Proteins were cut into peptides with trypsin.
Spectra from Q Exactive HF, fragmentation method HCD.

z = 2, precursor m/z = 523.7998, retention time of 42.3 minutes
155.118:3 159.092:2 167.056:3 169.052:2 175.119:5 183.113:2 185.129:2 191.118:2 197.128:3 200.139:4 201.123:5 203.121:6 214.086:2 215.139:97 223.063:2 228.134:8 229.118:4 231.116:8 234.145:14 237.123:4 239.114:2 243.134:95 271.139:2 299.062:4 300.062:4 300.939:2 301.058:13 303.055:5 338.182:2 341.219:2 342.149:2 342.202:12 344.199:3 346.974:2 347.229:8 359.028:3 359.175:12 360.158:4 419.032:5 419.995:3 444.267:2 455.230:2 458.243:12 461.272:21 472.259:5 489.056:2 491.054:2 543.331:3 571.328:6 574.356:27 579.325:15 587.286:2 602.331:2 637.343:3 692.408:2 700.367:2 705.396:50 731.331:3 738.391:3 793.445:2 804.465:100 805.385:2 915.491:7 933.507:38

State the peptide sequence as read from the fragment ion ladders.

A precursor at m/z 523.7998 with charge 2+ means a neutral mass of 1045.585 Da.

Series: y; read from: C-terminus; start: water plus a proton (19.018):
y2 234.145: +215.127 = a gap, perhaps K + S
y3 347.229: +113.084 = L/I
y4 461.272: +114.043 = N
y5 574.356: +113.084 = L/I
y6 705.396: +131.040 = M
y7 804.465: +99.069 = V
y8 933.507: +129.042 = E
From: last y ion; to: whole peptide (MH+); difference: 113.09 = L/I

b series read N-terminus first; origin at a proton (1.007):
b2 243.134: +242.127 = a gap, perhaps E + L/I, or K + N
b3 342.202: +99.068 = V
b(n) 700.367: +358.165 = a gap that this step does not resolve
(MH+ - H2O) less the final b ion: 328.21 = a gap that this step does not resolve

So far the sequence reads LEVMLNL<215.127>, with masses in place of the unread parts. L is written for L/I.

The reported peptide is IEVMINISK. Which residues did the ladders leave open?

215.127: SK, 215.127 by calculation
Calculated mass 1045.584 Da; observed 1045.585 Da.

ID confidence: very high
Peak identities:
y2 +SK	234.145
y3 +I	347.229
y4 +N	461.272
y5 +I	574.356
y6 +M	705.396
y7 +V	804.465
y8 +E	933.507
b2 +IE	243.134
b3 +V	342.202
b6 +MIN	700.367
y6-H2O²⁺	344.199
y8-H2O	915.491
b4-H2O	455.230
a2	215.139
internal IS-H2O	183.113
internal IN-CO	200.139
internal IS	201.123
internal VM-CO	203.121
internal IN	228.134
internal EV	229.118
internal VM	231.116
internal INI	341.219
internal EVM-H2O	342.149
internal MIN	359.175
internal EVM	360.158
internal VMIN	458.243
internal MINI	472.259